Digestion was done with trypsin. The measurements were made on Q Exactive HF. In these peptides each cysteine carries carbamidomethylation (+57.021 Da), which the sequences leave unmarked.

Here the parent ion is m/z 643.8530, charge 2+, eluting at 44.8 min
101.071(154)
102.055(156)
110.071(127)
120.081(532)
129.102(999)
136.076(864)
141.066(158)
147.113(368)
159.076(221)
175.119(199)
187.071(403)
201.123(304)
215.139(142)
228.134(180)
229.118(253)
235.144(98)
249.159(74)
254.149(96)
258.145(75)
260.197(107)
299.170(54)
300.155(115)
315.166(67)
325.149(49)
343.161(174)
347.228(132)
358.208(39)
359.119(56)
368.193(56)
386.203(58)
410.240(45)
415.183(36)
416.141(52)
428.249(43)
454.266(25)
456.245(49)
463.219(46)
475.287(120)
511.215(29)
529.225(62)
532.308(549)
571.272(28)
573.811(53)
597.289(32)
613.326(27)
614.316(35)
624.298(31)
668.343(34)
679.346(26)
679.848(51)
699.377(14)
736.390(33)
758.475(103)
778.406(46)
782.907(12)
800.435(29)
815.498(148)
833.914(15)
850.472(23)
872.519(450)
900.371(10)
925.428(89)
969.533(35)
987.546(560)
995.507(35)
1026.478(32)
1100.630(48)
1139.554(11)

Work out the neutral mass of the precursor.
The neutral mass is 1285.691 Da, from (m/z − 1.00728) × 2.

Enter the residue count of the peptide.
Residues: 14.

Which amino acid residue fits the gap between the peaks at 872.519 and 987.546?
Here the gap is 115.027, a match for aspartate (D) with its residue mass of 115.027.

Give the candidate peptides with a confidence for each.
{"ADIDGGLIGGASLK": "99%"}

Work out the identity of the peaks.
129.102: y1-H2O, 987.546: y11, 532.308: y6, 872.519: y10, 187.071: b2, 147.113: y1, 159.076: a2, 228.134: GGL internal, 343.161: IDGG internal, 815.498: y9, 347.228: y3, 475.287: y5, 300.155: b3, 260.197: y2, 758.475: y8, 529.225: b6, 299.170: IGGA internal, 1100.630: y12, 428.249: y10-NH3++, 415.183: b4, 969.533: y11-H2O, 624.298: b7-H2O, 511.215: b6-H2O

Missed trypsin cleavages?
No.

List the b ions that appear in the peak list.
b2, b3, b4 and b6.

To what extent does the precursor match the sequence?
Theoretical m/z 643.8512; mass error +2.8 ppm.

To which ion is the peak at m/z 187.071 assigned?
The signal at m/z 187.071 is annotated b2: the first 2 residues (AD), charge 1+.